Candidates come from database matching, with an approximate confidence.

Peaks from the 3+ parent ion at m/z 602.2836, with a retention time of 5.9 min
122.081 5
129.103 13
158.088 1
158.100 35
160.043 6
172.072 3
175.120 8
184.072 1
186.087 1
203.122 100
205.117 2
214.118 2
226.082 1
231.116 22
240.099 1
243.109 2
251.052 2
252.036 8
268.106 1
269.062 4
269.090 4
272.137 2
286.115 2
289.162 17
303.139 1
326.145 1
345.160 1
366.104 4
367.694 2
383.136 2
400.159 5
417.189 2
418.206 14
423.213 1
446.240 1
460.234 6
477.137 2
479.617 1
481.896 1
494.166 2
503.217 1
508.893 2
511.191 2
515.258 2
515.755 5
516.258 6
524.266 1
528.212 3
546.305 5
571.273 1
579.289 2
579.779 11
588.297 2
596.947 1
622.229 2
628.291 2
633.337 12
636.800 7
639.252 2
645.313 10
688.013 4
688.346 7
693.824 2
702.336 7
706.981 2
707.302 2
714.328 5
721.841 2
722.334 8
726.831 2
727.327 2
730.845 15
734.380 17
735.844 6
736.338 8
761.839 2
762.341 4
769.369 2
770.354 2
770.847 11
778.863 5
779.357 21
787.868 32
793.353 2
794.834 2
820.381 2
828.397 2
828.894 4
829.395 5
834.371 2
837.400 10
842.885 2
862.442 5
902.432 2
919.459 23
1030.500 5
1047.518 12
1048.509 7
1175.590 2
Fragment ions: 175.120 y1, 289.162 y2, 418.206 y3, 546.305 y4, 633.337 y5, 734.380 y6, 367.694 y6^2, 862.442 y7, 919.459 y8, 460.234 y8^2, 1047.518 y9, 524.266 y9^2, 1175.590 y10, 588.297 y10^2, 645.313 y11^2, 702.336 y12^2, 730.845 y13^2, 787.868 y14^2, 837.400 y15^2, 231.116 b2, 345.160 b3, 272.137 y2-NH3, 423.213 y7-NH3^2, 902.432 y8-NH3, 1030.500 y9-NH3, 515.258 y9-H2O^2, 515.755 y9-NH3^2, 579.289 y10-H2O^2, 579.779 y10-NH3^2, 636.800 y11-NH3^2, 693.824 y12-NH3^2, 721.841 y13-H2O^2, 722.334 y13-NH3^2, 778.863 y14-H2O^2, 779.357 y14-NH3^2, 828.397 y15-H2O^2, 828.894 y15-NH3^2, 203.122 a2, 172.072 internal NG, 186.087 internal QG, 214.118 internal VN, 243.109 internal NQ, 286.115 internal NGN, 400.159 internal NGNN, 516.258 y9-NH3^2 isotope, 829.395 y15-NH3^2 isotope
Proposed sequence: MVNGNNQQGQTSKENR 99%
Molecular formula: C69H117N27O28S
Precursor mass error: +0.4 ppm
Intensity explained: 69%
Bonds covered: 15 of 15
Source protein: HORMA domain-containing protein 1 (Hormad1, Q9D5T7)
Protein's organism: Mus musculus
Neutral mass: 1803.829 Da
Order not fixed by the main ion series: none

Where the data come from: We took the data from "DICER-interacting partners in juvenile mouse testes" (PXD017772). Sample species: Mus musculus. Sample details: material: testis lysate; time: 17-18 days postpartum; treatment: anti-DICER immunoprecipitation; extract: immunoprecipitate, on-bead trypsin digest. Protein cleavage by trypsin. Fragment spectra were generated by HCD and measured on Q Exactive HF-X.